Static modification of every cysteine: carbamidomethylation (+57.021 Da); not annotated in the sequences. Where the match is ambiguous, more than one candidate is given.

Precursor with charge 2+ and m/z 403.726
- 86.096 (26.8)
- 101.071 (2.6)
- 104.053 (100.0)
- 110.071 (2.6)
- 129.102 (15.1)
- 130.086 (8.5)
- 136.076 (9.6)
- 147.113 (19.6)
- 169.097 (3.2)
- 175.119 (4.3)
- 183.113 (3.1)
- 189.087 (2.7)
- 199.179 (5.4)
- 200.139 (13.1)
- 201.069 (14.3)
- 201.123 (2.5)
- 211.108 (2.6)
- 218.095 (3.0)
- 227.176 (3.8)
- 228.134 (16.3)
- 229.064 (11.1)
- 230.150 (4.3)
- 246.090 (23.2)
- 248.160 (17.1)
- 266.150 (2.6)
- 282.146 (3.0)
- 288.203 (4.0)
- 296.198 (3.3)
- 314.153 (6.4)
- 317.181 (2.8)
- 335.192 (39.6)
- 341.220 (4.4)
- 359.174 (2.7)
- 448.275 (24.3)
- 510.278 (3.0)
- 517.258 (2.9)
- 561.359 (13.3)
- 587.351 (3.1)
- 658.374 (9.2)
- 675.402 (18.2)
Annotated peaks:
147.11: y1 +K
248.16: y2 +T
335.19: y3 +S
448.28: y4 +I
561.36: y5 +I
675.40: y6 +N
246.09: b2 +MN
359.17: b3 +I
129.10: y1-H2O
130.09: y1-NH3
230.15: y2-H2O
317.18: y3-H2O
658.37: y6-NH3
229.06: b2-NH3
218.10: a2
183.11: int(IS-H2O)
189.09: int(ST)
199.18: int(II-CO)
200.14: int(NI-CO)
201.12: int(IS)
227.18: int(II)
228.13: int(NI)
341.22: int(NII)
86.10: imm(L/I)
104.05: imm(M)
Possible identities:
1) MNIISTK (99%)
Mods: none
Share of listed intensity explained: 85%
Bonds covered: 6 of 6
Protein: Glutamate and aspartate transporter subunit periplasmic-binding component of ABC superfamily (gltI, Q1LRE1)
Residues: 176-182
Organism: Cupriavidus metallidurans
Cleavage: one end was not made by the enzyme

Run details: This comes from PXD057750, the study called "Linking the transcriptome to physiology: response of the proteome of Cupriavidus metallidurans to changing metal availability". Source organism: Cupriavidus metallidurans CH34. Recorded for this sample: medium: Tris-buffered mineral salt medium with sodium gluconate. The protein sample was treated with trypsin for digestion. The mass spectrometer used was Orbitrap Exploris 480, with HCD as the fragmentation method.